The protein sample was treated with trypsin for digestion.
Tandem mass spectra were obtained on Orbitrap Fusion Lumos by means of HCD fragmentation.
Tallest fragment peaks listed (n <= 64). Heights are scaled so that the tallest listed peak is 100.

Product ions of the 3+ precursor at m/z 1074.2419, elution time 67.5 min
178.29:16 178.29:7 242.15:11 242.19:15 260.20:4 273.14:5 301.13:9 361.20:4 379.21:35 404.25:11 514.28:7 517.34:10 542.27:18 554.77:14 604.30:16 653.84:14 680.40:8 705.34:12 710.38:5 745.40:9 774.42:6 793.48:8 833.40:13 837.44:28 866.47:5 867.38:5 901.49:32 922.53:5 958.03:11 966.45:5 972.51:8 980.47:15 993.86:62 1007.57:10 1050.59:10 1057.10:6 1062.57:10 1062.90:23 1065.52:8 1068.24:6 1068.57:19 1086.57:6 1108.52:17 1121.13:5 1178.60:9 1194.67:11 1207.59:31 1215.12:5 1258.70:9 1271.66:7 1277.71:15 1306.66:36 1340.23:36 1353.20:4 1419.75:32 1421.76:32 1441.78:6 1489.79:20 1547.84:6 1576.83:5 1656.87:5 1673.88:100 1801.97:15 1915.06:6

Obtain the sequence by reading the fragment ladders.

The precursor is at m/z 1074.2419, its charge is 3+, and its neutral mass is 3219.704 Da.

y ladder as read from the C-terminus, with water plus a proton (19.018) as the base:
y2 260.20: +241.18 = a gap that fits K + L/I (order open)
y4 404.25: +144.05 = a gap that fits G + S (order open)
y5 517.34: +113.09 = L/I
y6 680.40: +163.06 = Y
y7 793.48: +113.08 = L/I
y8 922.53: +129.05 = E
y9 1050.59: +128.06 = Q
y11 1277.71: +227.12 = a gap that fits A + R, or L/I + N, or Q + V (order open)
y13 1489.79: +212.08 = a gap that fits D + P (order open)
y14 1576.83: +87.04 = S
y15 1673.88: +97.05 = P
y16 1801.97: +128.09 = K
y17 1915.06: +113.09 = L/I
From: last y ion; to: whole peptide (MH+); difference: 1305.65 = a gap of unknown composition

Take a proton (1.007) as the start and read the b series from the N-terminus:
b2 242.15: +241.14 = a gap that fits L/I + Q (order open)
b3 379.21: +137.06 = H
b4 542.27: +163.06 = Y
b5 705.34: +163.07 = Y
b6 833.40: +128.06 = Q
b7 980.47: +147.07 = F
b8 1108.52: +128.05 = Q
b9 1207.59: +99.07 = V
b10 1306.66: +99.07 = V
b11 1419.75: +113.09 = L/I
b12 1547.84: +128.09 = K

Partial sequence: <241.14>HYYQFQVVLKPS<212.08><227.12>QELYL<144.05><241.18>. L = Leu or Ile.

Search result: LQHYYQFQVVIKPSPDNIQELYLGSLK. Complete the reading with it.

- LQ: calculated 241.143, observed 241.14
- PD: calculated 212.080, observed 212.08
- NI: calculated 227.127, observed 227.12
- GS: calculated 144.053, observed 144.05
- LK: calculated 241.179, observed 241.18
The whole peptide comes to 3219.697 Da, against 3219.704 measured.

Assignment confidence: 99%
Ions assigned:
b2 242.15
y2-H2O 242.19
y2 260.20
int(HY-CO) 273.14
int(HY) 301.13
b3-H2O 361.20
b3 379.21
y4 404.25
a4 514.28
y5 517.34
b4 542.27
b8^2 554.77
b9^2 604.30
b10^2 653.84
y6 680.40
b5 705.34
b11^2 710.38
y13^2 745.40
b12^2 774.42
y7 793.48
b6 833.40
y15^2 837.44
b14^2 866.47
y16^2 901.49
y8 922.53
y17^2 958.03
b16^2 972.51
b7 980.47
y25^3 993.86
y18^2 1007.57
y9 1050.59
y19^2 1057.10
p-H2O^3 1068.24
p-NH3^3 1068.57
b8 1108.52
y20^2 1121.13
y21^2 1194.67
b9 1207.59
y22^2 1258.70
y11 1277.71
b10 1306.66
y23^2 1340.23
b11 1419.75
y24^2 1421.76
y13 1489.79
b12 1547.84
y14 1576.83
y15-NH3 1656.87
y15 1673.88
y16 1801.97
y17 1915.06